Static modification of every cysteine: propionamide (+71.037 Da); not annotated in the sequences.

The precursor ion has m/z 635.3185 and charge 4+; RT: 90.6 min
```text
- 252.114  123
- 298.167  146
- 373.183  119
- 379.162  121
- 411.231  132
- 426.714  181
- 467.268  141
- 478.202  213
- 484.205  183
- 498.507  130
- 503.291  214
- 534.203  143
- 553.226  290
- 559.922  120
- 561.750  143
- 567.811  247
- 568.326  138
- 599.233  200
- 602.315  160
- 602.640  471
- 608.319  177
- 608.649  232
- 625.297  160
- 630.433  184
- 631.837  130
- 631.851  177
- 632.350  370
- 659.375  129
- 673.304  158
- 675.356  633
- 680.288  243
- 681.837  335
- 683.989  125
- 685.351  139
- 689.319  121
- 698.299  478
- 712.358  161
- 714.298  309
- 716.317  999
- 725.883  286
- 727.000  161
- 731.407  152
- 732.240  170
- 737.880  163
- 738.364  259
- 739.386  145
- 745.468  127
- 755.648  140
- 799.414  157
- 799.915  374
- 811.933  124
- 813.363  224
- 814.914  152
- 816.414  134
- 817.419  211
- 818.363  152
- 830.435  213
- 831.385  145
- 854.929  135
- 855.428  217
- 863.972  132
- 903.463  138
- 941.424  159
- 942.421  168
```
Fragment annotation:
y9++	503.291
y10++	567.811
y12++	631.837
y13++	675.356
y14++	725.883
y15++	799.414
y17+++	608.319
b6	716.317
b7	813.363
b8	941.424
y16-NH3++	854.929
y17-NH3++	903.463
b4-H2O	484.205
b5-H2O	599.233
b6-H2O	698.299
y17+++ M+1	608.649
y16-NH3++ M+1	855.428
b8 M+1	942.421
Likeliest peptide: EKEDDVPQFTSAGENFDKLLAGK [90%]
Modifications: none | Molecular formula: C111H172N28O40 | Matched intensity: 37% | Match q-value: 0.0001 | From protein: Cytosol aminopeptidase (LAP3, P28838) | Position in protein: 44-66

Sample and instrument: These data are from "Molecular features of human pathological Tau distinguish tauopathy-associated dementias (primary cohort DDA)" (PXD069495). Source species: Homo sapiens. Experimental condition: material: cerebral cortex; clinical group: Alzheimer disease; extract: sarkosyl-insoluble fraction. The peptides come from proteins digested with trypsin. Instrument used: timsTOF Pro.